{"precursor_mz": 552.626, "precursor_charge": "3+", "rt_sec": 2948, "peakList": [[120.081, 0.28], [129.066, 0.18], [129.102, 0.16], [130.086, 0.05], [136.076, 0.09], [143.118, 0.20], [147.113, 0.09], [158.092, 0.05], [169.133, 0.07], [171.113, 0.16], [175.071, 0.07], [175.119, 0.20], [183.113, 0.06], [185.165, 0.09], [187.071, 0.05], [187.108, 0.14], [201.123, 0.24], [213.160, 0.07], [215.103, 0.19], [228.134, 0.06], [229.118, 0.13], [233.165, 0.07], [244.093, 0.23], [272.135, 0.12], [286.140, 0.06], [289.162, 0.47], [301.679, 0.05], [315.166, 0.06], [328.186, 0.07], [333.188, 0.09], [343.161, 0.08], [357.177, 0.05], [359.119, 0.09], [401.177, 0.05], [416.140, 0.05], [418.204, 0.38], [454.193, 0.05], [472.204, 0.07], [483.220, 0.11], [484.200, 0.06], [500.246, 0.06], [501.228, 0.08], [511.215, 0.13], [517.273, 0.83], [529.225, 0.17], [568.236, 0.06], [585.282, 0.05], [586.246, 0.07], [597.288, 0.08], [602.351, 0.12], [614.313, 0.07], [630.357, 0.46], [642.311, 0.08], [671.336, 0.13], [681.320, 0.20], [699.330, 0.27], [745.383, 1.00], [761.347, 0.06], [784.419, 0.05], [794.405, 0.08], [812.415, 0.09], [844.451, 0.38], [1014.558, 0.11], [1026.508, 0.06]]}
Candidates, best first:
* IGGEN[Deamidated]GIGIVDIVENR, 80%
* IGGEN[Deamidated]GIGIVDLVENR, 20%
Leucine and isoleucine cannot be told apart here.
Measured neutral mass: 1654.856 Da
Annotated peaks for the leading candidate:
143.118	a(2)
158.092	y(1)-NH3
171.113	b(2)
175.119	y(1)
185.165	internal IV-CO
187.071	internal GE
187.108	internal VD-CO
201.123	internal DI-CO
213.160	internal IV
215.103	internal VD
228.134	b(3)
229.118	internal DI
244.093	internal EN
272.135	y(2)-NH3
286.140	internal N[Deamidated]GI
289.162	y(2)
328.186	internal IVD
343.161	internal VEN
357.177	b(4)
359.119	internal GGEN[Deamidated]
401.177	y(3)-NH3
418.204	y(3)
454.193	b(5)-H2O
472.204	b(5)
500.246	y(4)-NH3
501.228	a(6)
511.215	b(6)-H2O
517.273	y(4)
529.225	b(6)
614.313	a(7)
630.357	y(5)
642.311	b(7)
671.336	a(8)
681.320	b(8)-H2O
699.330	b(8)
745.383	y(6)
784.419	a(9)
794.405	b(9)-H2O
812.415	b(9)
844.451	y(7)
1014.558	y(9)
1026.508	b(11)

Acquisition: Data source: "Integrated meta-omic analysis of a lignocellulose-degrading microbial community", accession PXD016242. Sample details: organism: SEM1b microbial consortium (Ruminiclostridium thermocellum, Coprothermobacter proteolyticus, Methanothermobacter thermautotrophicus and others); material: cells from culture; medium: spruce cellulose medium; time: 23 h. Digestion: trypsin. How were the spectra acquired? On Q Exactive, using HCD.